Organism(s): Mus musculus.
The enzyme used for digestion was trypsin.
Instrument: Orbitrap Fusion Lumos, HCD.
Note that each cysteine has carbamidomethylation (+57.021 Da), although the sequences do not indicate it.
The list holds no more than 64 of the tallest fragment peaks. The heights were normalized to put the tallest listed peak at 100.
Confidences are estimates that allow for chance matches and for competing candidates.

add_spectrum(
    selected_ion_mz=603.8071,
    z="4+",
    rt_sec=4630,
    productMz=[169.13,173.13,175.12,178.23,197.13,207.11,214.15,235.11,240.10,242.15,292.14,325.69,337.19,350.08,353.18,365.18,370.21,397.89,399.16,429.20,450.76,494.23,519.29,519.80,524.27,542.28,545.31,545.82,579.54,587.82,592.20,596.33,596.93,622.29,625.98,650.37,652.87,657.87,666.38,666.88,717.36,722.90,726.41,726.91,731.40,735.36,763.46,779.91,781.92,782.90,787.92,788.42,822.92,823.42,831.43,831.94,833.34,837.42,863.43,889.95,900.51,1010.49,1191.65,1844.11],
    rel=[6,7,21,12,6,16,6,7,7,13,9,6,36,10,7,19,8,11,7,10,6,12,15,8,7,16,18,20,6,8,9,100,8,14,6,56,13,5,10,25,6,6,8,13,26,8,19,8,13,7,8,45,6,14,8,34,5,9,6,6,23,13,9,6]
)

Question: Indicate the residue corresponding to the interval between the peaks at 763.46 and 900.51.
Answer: The residue matching the gap of 137.05 is histidine (H), residue mass 137.06.

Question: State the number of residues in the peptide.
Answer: 20 residues long.

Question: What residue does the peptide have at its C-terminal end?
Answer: That is arginine (R).

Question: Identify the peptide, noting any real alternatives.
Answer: (pyro)-QGT(ph)LEQLQFIPGHHLPQHLR [99%]

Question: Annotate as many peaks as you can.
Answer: y1 +R at 175.12 | y5 at 650.37 | y5²⁺ at 325.69 | y6 +L at 763.46 | y7 +H at 900.51 | y7²⁺ at 450.76 | y8²⁺ +H at 519.29 | y10 +PG at 1191.65 | y10²⁺ at 596.33 | y10³⁺ at 397.89 | y11²⁺ +I at 652.87 | y12²⁺ +F at 726.41 | b3 +(pyro)-QGT(ph) at 350.08 | b5 +LE at 592.20 | b7 +QL at 833.34 | y10-NH3²⁺ at 587.82 | y13-NH3²⁺ at 781.92 | b4-H3PO4 at 365.18 | b5-H3PO4 at 494.23 | b6-H3PO4 at 622.29 | b7-H3PO4 at 735.36 | b8-H3PO4 at 863.43 | b9-H3PO4 at 1010.49 | int. QL-CO at 214.15 | int. QL at 242.15 | int. PGH at 292.14 | int. QLQ at 370.21 | int. PGHH at 429.20 | int. PGHHL at 542.28 | y12²⁺ isotope at 726.91